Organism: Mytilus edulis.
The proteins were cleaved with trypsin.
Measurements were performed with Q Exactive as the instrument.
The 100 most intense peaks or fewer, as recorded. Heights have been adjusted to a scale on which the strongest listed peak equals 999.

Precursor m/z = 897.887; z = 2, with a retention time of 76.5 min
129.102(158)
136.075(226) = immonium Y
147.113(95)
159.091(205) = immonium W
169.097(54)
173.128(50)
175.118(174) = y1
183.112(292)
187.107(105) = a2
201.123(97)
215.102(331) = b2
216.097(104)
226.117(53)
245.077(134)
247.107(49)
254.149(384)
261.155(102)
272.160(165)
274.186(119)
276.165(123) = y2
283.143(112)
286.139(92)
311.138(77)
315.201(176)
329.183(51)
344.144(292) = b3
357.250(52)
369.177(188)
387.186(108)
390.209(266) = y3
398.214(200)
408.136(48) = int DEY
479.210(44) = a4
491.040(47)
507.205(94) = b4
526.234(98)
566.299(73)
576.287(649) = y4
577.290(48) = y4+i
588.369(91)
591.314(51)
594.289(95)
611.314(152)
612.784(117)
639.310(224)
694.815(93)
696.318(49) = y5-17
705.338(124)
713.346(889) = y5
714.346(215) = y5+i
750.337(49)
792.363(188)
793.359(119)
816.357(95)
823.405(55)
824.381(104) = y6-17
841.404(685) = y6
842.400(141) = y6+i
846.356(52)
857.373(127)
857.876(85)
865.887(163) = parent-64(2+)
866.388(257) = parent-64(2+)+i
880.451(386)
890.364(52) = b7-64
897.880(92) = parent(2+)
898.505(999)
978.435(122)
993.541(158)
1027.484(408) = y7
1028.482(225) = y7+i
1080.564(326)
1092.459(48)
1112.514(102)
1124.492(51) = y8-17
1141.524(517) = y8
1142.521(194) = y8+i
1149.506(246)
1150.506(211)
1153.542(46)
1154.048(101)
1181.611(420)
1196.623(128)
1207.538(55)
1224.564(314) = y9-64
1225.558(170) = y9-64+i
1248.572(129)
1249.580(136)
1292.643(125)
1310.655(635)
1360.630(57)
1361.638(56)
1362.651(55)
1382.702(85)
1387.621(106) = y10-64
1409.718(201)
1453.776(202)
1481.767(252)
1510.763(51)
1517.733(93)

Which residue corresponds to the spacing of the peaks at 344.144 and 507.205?
Here the gap is 163.061, a match for tyrosine (Y) with its residue mass of 163.063.

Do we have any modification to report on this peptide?
Yes, as follows: oxidation on M5.

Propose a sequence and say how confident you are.
VDEYM[+15.9949]NWQHWNTR
Probability: 99%
Probably mixed in: VDATVETSLGEKYEVR (2+), giving y2 274.19, b3 286.14, b4 387.19, y7 880.45, y9 1080.56, y10 1181.61, y11 1310.66, y12 1409.72, y13 1510.76